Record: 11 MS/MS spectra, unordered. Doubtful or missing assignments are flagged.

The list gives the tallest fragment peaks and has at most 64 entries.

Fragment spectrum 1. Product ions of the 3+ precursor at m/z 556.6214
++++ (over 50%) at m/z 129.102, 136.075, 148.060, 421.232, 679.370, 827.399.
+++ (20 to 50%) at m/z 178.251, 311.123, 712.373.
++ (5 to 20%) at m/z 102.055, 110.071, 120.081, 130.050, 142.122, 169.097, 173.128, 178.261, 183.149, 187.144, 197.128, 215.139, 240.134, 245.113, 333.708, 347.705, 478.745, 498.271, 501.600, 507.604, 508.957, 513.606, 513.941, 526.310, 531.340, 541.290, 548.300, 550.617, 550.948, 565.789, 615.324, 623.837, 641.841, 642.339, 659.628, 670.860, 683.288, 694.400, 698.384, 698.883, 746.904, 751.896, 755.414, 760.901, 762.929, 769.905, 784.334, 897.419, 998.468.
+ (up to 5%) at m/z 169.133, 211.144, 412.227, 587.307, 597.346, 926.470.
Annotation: 148.060 y1 +E, 311.123 y2 +Y, 421.232 y6(2+), 478.745 y7(2+) +D, 526.310 b5, 597.346 b6 +A, 712.373 b7 +D, 827.399 b8 +D, 565.789 b10(2+) +FR, 615.324 b11(2+) +V, 679.370 b12(2+) +K, 760.901 b13(2+) +Y, 130.050 y1-H2O, 412.227 y6-H2O(2+), 670.860 b12-NH3(2+), 751.896 b13-H2O(2+), 550.617 precursor-H2O(3+), 550.948 precursor-NH3(3+), 531.340 int FRVK, 102.055 E immonium, 120.081 F immonium, 136.075 Y immonium
What it could be:
#1 NARLAADDFRVKYE	99%
Mods: none

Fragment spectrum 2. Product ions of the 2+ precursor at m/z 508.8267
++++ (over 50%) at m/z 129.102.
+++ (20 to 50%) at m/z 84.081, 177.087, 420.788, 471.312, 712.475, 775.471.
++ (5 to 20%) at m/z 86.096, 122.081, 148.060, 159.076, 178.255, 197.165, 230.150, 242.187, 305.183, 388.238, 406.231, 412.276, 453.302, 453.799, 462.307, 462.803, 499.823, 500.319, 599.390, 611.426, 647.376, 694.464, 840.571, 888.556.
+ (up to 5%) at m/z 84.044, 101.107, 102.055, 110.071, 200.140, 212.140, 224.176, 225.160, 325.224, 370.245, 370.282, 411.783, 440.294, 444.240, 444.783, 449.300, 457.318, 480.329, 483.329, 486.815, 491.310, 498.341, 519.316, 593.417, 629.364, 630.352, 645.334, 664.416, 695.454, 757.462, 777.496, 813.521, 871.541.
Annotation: 177.087 y2 +TG, 305.183 y3 +K, 406.231 y4 +T, 519.316 y5 +L, 647.376 y6 +Q, 775.471 y7 +K, 388.238 y7(2+), 888.556 y8 +L, 444.783 y8(2+), 242.187 b2 +KL, 370.282 b3 +K, 498.341 b4 +Q, 611.426 b5 +L, 712.475 b6 +T, 840.571 b7 +K, 420.788 b7(2+), 471.312 b8(2+) +T, 159.076 y2-H2O, 629.364 y6-H2O, 630.352 y6-NH3, 757.462 y7-H2O, 224.176 b2-H2O, 225.160 b2-NH3, 480.329 b4-H2O, 593.417 b5-H2O, 694.464 b6-H2O, 695.454 b6-NH3, 411.783 b7-H2O(2+), 412.276 b7-NH3(2+), 462.307 b8-H2O(2+), 462.803 b8-NH3(2+), 101.107 a1, 499.823 precursor-H2O(2+), 500.319 precursor-NH3(2+), 212.140 int TK-H2O, 230.150 int TK, 370.245 int LKQ, 483.329 int LKQL, 84.044 Q-NH3 immonium, 84.081 K-NH3 immonium, 86.096 L/I immonium
What it could be:
#1 KLKQLTKTG	99%
Mods: none

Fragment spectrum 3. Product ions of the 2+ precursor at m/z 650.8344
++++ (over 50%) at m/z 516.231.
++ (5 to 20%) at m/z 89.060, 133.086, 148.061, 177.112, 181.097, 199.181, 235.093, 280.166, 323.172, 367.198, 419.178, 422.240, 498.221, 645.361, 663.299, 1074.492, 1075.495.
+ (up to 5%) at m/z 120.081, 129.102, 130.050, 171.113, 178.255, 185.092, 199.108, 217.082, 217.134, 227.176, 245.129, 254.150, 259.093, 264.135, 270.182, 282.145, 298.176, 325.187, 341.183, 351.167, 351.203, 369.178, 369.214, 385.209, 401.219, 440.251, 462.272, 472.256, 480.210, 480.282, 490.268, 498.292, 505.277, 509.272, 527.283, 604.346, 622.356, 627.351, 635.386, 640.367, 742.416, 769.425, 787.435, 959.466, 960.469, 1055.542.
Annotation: 148.061 y1 +E, 959.466 y7, 1074.492 y8 +D, 227.176 b2 +LI, 130.050 y1-H2O, 199.181 a2, 960.469 y7 13C
What it could be:
#1 LIDYVRYMVE	55%

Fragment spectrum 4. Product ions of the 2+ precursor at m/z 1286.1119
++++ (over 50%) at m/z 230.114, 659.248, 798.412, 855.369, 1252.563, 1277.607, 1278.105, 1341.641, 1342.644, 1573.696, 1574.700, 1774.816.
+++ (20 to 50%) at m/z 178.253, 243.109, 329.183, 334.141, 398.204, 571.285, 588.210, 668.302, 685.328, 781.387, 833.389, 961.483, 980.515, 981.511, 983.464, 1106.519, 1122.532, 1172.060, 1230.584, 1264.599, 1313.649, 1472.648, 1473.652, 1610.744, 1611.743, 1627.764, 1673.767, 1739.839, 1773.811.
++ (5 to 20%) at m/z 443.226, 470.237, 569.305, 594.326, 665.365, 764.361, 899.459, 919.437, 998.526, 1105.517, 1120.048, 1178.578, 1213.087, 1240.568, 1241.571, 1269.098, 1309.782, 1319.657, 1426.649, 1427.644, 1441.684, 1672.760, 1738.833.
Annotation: 334.141 y2 +WE, 833.389 y7, 961.483 y8 +K, 1252.563 y11 +PGD[+21.9819], 1472.648 y13 +GY, 1573.696 y14 +T, 1672.760 y15 +V, 1773.811 y16 +T, 230.114 b2 +TQ, 329.183 b3 +V, 443.226 b4 +N, 571.285 b5 +Q, 685.328 b6 +N, 798.412 b7 +I, 899.459 b8 +T, 998.526 b9 +V, 1319.657 b12 +TGY, 1610.744 b15 +PGD[+21.9819], 1738.833 b16 +K, 668.302 b6-NH3, 781.387 b7-NH3, 980.515 b9-H2O, 1277.607 precursor-NH3(2+), 470.237 int QVNQ, 981.511 b9-H2O 13C, 1278.105 precursor-NH3(2+) 13C, 1473.652 y13 13C, 1574.700 y14 13C, 1611.743 b15 13C, 1673.767 y15 13C, 1739.839 b16 13C, 1774.816 y16 13C
What it could be:
#1 TQVNQNITVTGYPGDKPVATMWE, carrying a sodium ion in place of a proton (+21.982 Da) at an undetermined site	90%

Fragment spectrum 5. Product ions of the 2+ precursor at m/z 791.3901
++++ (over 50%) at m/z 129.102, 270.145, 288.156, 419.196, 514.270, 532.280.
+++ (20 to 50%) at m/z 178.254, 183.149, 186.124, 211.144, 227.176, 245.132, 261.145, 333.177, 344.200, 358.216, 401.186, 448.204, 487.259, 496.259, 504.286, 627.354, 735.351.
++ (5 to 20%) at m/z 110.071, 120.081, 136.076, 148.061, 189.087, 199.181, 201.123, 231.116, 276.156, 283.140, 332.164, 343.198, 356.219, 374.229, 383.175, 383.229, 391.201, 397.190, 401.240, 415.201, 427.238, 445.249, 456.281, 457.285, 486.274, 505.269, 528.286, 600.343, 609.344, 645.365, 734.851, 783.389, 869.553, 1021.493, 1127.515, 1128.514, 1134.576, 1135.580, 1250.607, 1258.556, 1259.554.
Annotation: 148.061 y1 +E, 276.156 y2 +K, 333.177 y3 +G, 448.204 y4 +N[+0.9840], 1127.515 y9, 1258.556 y10 +M, 734.851 y12(2+) +PI, 211.144 b2 +LP, 1021.493 b8, 1134.576 b9 +L, 183.149 a2, 110.071 H immonium, 1128.514 y9 13C, 1135.580 b9 13C, 1259.554 y10 13C
What it could be:
#1 LPIMHQDWLN[+0.9840]GKE	90%
Mods: deamidation on N10

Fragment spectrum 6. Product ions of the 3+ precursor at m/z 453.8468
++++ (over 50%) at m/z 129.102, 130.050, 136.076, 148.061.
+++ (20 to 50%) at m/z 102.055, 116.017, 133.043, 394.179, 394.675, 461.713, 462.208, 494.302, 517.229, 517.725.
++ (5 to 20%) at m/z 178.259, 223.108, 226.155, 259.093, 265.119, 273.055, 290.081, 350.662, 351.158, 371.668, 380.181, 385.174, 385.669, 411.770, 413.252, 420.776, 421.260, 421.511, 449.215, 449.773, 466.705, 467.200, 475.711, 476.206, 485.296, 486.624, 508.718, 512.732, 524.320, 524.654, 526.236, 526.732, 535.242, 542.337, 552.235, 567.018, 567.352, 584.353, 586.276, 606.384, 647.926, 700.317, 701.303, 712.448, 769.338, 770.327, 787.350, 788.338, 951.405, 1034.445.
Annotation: 148.061 y1 +E, 449.215 b3 +YER, 586.276 b4 +H, 701.303 b5 +N[+0.9840], 351.158 b5(2+), 788.338 b6 +S, 394.675 b6(2+), 951.405 b7 +Y, 476.206 b7(2+), 526.732 b8(2+) +T, 130.050 y1-H2O, 290.081 y2-H2O, 770.327 b6-H2O, 385.669 b6-H2O(2+), 467.200 b7-H2O(2+), 1034.445 b8-H2O, 517.725 b8-H2O(2+), 265.119 a2, 102.055 E immonium, 133.043 C(cam) immonium, 136.076 Y immonium
What it could be:
#1 YERHN[+0.9840]SYTC[+57.0215]E	98%
Mods: deamidation on N5 and carbamidomethylation on C9

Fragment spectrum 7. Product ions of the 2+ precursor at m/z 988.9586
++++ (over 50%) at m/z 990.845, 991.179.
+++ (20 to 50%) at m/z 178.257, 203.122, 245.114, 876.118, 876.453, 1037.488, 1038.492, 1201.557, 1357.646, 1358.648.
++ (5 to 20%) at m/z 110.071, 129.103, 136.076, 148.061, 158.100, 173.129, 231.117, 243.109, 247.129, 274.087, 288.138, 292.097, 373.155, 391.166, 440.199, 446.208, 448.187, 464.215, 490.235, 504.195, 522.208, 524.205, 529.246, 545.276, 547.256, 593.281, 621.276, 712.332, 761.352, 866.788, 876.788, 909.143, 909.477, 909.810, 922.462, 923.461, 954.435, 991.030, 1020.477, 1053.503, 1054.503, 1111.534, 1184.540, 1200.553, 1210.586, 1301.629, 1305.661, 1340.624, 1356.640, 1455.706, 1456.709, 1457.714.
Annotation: 148.061 y1 +E, 247.129 y2 +V, 922.462 y8, 1037.488 y9 +N[+0.9840], 1200.553 y10 +Y, 1356.640 y12 +GV, 1455.706 y13 +V, 231.117 b2 +MV, 288.138 b3 +G, 522.208 b5 +SM[+15.9949], 621.276 b6 +V, 1020.477 y9-NH3, 504.195 b5-H2O, 203.122 a2, 593.281 a6, 136.076 Y immonium, 923.461 y8 13C, 1038.492 y9 13C
What it could be:
#1 MVGSM[+15.9949]VGVYN[+0.9840]GKTFNQVE	50%
#2 MVGSM[+15.9949]VGVYNGKTFN[+0.9840]QVE	30%
#3 M[+15.9949]VGSMVGVYNGKTFN[+0.9840]QVE	15%
Positional isomers that this scan does not fully resolve.

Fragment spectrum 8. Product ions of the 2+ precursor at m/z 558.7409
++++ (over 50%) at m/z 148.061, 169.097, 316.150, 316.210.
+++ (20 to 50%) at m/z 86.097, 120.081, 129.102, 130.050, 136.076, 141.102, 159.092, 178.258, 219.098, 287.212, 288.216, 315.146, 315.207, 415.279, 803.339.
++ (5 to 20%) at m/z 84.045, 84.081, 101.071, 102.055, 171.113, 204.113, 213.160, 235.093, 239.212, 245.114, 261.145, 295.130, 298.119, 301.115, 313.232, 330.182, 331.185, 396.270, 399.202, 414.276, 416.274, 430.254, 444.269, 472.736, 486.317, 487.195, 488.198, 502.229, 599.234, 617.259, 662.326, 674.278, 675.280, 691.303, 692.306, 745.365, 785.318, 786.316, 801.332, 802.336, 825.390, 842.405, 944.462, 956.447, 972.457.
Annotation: 148.061 y1 +E, 219.098 y2 +A, 316.150 y3 +P, 802.336 y7, 315.146 b2 +WQ, 801.332 b6, 130.050 y1-H2O, 785.318 y7-NH3, 298.119 b2-NH3, 301.115 int N[+0.9840]GQ, 487.195 int QWN[+0.9840]G, 84.045 E-H2O immonium, 101.071 Q immonium, 102.055 E immonium, 159.092 W immonium
What it could be:
#1 WQWN[+0.9840]GQPAE	90%
Mods: deamidation on N4

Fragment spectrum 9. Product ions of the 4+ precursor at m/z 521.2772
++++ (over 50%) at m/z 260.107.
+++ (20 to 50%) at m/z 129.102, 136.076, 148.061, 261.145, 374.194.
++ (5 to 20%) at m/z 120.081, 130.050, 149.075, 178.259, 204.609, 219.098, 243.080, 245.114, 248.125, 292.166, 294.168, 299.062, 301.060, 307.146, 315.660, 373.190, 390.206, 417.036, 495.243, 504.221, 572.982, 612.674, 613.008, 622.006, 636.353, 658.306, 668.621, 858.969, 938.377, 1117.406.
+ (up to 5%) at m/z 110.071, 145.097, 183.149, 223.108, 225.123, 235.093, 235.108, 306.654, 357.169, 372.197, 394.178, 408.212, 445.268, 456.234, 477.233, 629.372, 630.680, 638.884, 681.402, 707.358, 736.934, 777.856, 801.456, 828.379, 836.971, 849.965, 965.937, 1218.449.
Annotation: 148.061 y1 +E, 219.098 y2 +A, 292.166 b2 +YK, 445.268 b7(2+), 629.372 b11(2+), 736.934 b13(2+) +SK, 801.456 b14(2+) +E, 858.969 b15(2+) +D, 572.982 b15(3+), 622.006 b16(3+) +F, 130.050 y1-H2O, 849.965 b15-H2O(2+), 120.081 F immonium, 136.076 Y immonium
What it could be:
#1 YKNVKKQPTGLSKEDFAE	90%
Mods: none

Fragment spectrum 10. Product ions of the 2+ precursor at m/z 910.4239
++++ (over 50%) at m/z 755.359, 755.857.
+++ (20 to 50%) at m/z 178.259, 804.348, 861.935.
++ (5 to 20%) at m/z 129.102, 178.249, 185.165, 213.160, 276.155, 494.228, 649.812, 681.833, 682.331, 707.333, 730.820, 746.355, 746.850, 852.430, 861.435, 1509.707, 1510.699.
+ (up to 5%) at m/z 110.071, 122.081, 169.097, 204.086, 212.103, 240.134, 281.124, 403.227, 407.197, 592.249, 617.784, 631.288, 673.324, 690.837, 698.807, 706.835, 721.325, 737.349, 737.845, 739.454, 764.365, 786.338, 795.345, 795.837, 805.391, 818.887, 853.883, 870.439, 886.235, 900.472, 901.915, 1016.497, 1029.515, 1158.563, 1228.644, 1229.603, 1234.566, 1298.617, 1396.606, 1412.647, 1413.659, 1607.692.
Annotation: 276.155 y2 +KE, 407.197 y3 +M, 494.228 y4 +S, 631.288 y5 +H, 900.472 y7 +RL, 1029.515 y8 +E, 1158.563 y9 +E, 1229.603 y10 +A, 1396.606 y11 +S[+79.9663], 698.807 y11(2+), 1607.692 y13 +PN, 804.348 y13(2+), 853.883 y14(2+) +V, 213.160 b2 +IV, 1413.659 b12, 707.333 b12(2+), 1298.617 y11-H3PO4, 649.812 y11-H3PO4(2+), 1412.647 y12-H3PO4, 706.835 y12-H3PO4(2+), 1509.707 y13-H3PO4, 755.359 y13-H3PO4(2+), 795.345 y13-H2O(2+), 795.837 y13-NH3(2+), 1228.644 b11-H3PO4, 185.165 a2, 861.435 precursor-H3PO4(2+), 901.915 precursor-NH3(2+), 212.103 int PN, 110.071 H immonium, 755.857 y13-H3PO4(2+) 13C, 861.935 precursor-H3PO4(2+) 13C, 1510.699 y13-H3PO4 13C
What it could be:
#1 IVPNS[+79.9663]AEERLHSMKE	99%
Mods: phosphorylation on S5

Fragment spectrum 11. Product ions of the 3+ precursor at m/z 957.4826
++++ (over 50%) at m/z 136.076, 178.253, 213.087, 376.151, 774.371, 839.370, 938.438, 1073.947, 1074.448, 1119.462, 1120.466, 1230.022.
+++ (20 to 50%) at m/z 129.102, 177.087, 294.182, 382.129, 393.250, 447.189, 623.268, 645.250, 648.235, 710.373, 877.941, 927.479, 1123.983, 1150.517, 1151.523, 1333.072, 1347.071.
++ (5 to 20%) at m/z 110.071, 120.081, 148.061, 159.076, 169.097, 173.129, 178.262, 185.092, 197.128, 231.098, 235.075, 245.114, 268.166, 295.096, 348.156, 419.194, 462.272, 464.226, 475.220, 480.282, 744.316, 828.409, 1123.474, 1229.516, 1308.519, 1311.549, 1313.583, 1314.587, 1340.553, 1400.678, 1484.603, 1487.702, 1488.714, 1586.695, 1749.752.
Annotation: 148.061 y1 +E, 295.096 y2 +M[+15.9949], 382.129 y3 +S, 774.371 y7, 1400.678 b13, 828.409 b16(2+) +SPA, 877.941 b17(2+) +V, 927.479 b18(2+) +V, 231.098 y2-CH4SO, 710.373 y7-CH4SO, 294.182 b3-H2O, 120.081 F immonium
What it could be:
#1 LPTRAFGPSETNESPAVVLEPPVVSM[+15.9949]E at M+1	90%
Mods: oxidation on M26

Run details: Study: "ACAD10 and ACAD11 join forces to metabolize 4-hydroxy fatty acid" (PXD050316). The sample analysed here came from Homo sapiens. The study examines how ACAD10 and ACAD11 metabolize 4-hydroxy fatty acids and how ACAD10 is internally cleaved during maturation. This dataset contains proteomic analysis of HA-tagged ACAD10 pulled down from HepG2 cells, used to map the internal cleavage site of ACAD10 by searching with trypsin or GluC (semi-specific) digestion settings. Recorded for this sample: material: cell lysate affinity pull-down; extract: anti-HA pull-down. The sample was digested using Glu-C. These are HCD spectra acquired on Orbitrap Fusion Lumos.